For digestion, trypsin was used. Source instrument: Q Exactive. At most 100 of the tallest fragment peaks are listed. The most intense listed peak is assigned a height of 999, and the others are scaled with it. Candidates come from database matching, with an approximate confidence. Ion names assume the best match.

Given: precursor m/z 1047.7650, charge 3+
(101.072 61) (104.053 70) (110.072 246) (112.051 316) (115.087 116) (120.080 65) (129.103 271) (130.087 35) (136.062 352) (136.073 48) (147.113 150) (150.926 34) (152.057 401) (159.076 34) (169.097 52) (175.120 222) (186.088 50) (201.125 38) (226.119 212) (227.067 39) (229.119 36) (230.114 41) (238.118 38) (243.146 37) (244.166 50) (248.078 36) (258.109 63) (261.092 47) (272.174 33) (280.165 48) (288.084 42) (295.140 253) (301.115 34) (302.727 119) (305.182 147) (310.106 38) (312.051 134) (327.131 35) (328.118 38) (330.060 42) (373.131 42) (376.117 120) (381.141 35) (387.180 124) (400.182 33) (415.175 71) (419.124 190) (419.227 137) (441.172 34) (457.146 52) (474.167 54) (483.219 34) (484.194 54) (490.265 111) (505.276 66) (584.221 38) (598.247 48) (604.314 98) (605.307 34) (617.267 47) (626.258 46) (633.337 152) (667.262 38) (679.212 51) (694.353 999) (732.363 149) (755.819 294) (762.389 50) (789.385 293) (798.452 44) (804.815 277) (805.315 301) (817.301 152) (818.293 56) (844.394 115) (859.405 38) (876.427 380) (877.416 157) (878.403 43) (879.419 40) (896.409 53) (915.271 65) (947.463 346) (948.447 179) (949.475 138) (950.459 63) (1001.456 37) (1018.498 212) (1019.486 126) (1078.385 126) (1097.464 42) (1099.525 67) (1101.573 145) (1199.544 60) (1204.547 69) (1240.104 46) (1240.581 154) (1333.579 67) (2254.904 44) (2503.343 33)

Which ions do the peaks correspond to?
147.113 y1+ +K, 305.182 y3+ +SA, 419.227 y4+ +N, 490.265 y5+ +A, 604.314 y6+ +N, 732.363 y8+ +GA, 789.385 y9+ +G, 876.427 y10+ +S, 947.463 y11+ +A, 1018.498 y12+ +A, 1204.547 y14+ +DA, 1333.579 y15+ +E, 419.124 b4+, 679.212 b6+ +ME, 1078.385 b10+, 129.103 y1-H2O+, 130.087 y1-NH3+, 201.125 y2-NH3+, 859.405 y10-NH3+, 1001.456 y12-NH3+, 878.403 y19-H3PO4++, 2254.904 b22-H3PO4+, 186.088 int GGA, 230.114 int AAS, 258.109 int DAA, 288.084 int GDD, 301.115 int DNA, 376.117 int DME, 400.182 int VDNA, 483.219 int PQQE, 598.247 int PQQED, 101.072 imm. Q, 104.053 imm. M

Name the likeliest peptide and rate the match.
MGDDMEVDNAPLS(+79.97)PQQEDAAASGGANANSAK (0.99)

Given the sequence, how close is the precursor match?
Theoretical m/z = 1047.7639, thus error = +1.0 ppm.

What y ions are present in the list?
y1, y3, y4, y5, y6, y8, y9, y10, y11, y12, y14 and y15.

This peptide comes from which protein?
Y14 protein (NCU03226, Q7SGU3), residues 1 to 31.

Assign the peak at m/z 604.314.
m/z 604.314 is due to y6+, that is, the last 6 residues (NANSAK), charge 1+.